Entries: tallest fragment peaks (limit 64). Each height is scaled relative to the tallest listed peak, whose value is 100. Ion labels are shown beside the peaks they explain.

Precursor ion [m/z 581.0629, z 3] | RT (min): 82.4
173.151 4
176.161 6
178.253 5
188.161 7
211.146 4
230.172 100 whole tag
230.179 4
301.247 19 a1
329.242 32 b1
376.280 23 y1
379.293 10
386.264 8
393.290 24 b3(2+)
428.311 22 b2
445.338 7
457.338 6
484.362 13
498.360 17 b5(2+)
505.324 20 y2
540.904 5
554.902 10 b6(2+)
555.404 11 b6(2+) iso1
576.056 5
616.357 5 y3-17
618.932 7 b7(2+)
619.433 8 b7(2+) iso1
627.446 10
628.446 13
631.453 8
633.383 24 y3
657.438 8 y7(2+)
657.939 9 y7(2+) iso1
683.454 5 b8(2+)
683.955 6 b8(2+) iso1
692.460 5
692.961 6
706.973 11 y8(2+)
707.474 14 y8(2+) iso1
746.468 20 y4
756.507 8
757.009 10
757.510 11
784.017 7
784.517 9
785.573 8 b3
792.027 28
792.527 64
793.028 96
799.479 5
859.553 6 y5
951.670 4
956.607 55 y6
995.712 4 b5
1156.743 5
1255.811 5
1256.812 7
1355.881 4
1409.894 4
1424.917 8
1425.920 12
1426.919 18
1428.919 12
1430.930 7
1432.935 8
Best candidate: [+229.1629]-VVK[+229.1629]PLLQEK[+229.1629]
Conf.: 99%
Not ruled out: nothing close
Mods: a TMT 6/10/11-plex tag on the N-terminus, a TMT 6/10/11-plex tag on K3 and a TMT 6/10/11-plex tag on K9; Precursor mass error: +10.7 ppm; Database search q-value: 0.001

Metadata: Species of origin: Desulfitobacterium hafniense DCB-2. Experimental condition: strain: DCB-2; material: cells; extract: OFF-Gel peptide fraction; fraction: 11. The digestion used trypsin. Fragmentation: HCD; instrument: Orbitrap Fusion Lumos.